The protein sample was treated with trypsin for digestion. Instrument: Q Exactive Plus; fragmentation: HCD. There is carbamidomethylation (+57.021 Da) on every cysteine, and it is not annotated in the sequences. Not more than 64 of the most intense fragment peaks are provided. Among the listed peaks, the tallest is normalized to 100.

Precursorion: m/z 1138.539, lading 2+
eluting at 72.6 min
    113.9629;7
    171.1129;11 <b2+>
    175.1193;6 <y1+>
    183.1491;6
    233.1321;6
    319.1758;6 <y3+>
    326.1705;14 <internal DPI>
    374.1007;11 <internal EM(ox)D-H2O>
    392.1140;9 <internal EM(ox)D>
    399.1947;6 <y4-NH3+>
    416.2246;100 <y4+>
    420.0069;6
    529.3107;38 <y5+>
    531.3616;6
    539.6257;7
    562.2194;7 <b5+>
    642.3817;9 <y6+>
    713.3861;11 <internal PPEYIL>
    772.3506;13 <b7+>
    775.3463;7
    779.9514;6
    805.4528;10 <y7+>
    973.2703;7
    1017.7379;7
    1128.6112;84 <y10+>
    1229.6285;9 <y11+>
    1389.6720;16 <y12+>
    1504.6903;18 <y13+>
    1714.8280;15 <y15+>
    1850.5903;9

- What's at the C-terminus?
  Arginine (R).

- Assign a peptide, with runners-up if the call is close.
  GLEM(ox)DPIDCTPPEYILPGSR
P(correct): 99%

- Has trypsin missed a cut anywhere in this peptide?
  No missed sites.